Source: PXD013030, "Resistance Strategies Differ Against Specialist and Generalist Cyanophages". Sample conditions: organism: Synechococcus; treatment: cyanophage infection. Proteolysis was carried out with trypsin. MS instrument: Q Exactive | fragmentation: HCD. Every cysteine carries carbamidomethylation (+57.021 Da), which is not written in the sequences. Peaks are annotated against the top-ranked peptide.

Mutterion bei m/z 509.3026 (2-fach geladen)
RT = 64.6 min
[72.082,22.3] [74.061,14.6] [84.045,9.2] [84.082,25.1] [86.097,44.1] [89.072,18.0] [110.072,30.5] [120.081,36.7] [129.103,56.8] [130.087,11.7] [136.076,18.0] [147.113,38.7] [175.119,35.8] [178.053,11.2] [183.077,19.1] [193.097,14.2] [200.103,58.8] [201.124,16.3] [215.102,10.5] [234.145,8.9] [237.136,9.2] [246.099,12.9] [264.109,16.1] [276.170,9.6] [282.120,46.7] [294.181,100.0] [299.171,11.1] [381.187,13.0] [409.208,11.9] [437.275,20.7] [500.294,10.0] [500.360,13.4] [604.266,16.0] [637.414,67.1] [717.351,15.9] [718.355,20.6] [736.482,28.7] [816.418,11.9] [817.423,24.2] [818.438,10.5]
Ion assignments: immonium V = 72.082 | immonium L/I = 86.097 | immonium H = 110.072 | y1 = 175.119 | b3-H2O = 264.109 | b3 = 282.120 | b4 = 381.187 | y7++ = 437.275 | parent-H2O++ = 500.294 | y4 = 500.360 | y5 = 637.414 | y6 = 736.482
Possible peptides:
1) GSHVHLIVR (very strong)
Molecular formula: C45H76N16O11 | Theoretical neutral mass: 1016.5879 Da | Precursor mass error: +2.7 ppm | Bond coverage: 5 of 8 | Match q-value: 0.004 | Peptide ends: one end was not made by the enzyme | Stretches of unproven order: G1-S2, L6-V8